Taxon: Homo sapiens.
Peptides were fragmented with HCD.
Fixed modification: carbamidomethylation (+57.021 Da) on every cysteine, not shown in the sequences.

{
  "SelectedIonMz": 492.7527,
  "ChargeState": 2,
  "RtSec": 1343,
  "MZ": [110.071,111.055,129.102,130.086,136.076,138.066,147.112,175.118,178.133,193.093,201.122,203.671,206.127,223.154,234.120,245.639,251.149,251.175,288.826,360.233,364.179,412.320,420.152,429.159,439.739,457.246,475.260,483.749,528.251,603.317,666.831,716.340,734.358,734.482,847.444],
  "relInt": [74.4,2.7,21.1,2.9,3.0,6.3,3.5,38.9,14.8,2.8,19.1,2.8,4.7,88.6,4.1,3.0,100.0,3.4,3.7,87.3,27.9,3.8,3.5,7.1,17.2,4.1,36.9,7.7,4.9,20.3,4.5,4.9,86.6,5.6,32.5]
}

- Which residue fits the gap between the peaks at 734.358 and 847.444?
  Spacing 113.086 -> leucine or isoleucine (L/I), residue mass 113.084.

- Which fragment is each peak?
  110.071 is H immonium; 175.118 is y1; 223.154 is a2; 251.149 is b2; 360.233 is y3; 364.179 is b3-H2O; 457.246 is y4-H2O; 475.260 is y4; 483.749 is p-H2O++; 603.317 is y5; 734.358 is y6; 847.444 is y7

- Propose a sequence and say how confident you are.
  HLMQN(deam)GKR (confidence 98%)

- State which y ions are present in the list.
  y1, y3, y4, y5, y6 and y7.

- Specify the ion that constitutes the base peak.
  The m/z 251.149 peak is b2, meaning the first 2 residues (HL), charge 1+.

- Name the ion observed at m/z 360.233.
  You are looking at y3 at m/z 360.233, which corresponds to the last 3 residues (GKR), charge 1+.

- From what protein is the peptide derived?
  Synaptotagmin-1 (SYT1, P21579), residues 316 to 323; number of other genes with the same peptide: 1.